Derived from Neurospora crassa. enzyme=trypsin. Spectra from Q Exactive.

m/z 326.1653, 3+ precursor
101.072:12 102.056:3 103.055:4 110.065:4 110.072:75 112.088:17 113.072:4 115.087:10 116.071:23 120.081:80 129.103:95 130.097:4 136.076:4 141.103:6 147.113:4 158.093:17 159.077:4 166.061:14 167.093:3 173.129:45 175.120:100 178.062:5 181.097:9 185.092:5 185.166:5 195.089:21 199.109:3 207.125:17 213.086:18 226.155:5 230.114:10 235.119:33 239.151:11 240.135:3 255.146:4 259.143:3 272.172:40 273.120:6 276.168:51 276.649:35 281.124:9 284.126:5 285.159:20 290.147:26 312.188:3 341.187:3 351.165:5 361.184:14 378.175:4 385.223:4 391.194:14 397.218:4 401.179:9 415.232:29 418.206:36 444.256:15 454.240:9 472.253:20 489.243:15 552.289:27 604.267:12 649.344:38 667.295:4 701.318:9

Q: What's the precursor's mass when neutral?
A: In daltons, 975.474, from (m/z − 1.00728) × 3.

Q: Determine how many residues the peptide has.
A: 9 amino acid residues.

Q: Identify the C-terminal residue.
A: Arginine, i.e. R.

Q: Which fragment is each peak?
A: 112.088 [Imm-R-NH3]; 120.081 [Imm-F]; 158.093 [y1-NH3]; 175.120 [y1]; 181.097 [y3++]; 259.143 [b2-NH3]; 273.120 [y2-NH3]; 276.168 [b2]; 284.126 [int. PDA]; 290.147 [y2]; 351.165 [y7++]; 361.184 [y3]; 401.179 [y4-NH3]; 418.206 [y4]; 489.243 [y5]; 604.267 [y6]; 701.318 [y7]

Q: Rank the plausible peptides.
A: FKPDAGADR (almost certain, 99%)

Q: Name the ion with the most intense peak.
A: The annotation at m/z 175.120 is y1, which stands for the last residue (R), charge 1+.

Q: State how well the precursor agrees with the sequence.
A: The m/z calculates to 326.1664, so the error is -3.4 ppm.

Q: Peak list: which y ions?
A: y1, y2, y3, y4, y5, y6 and y7.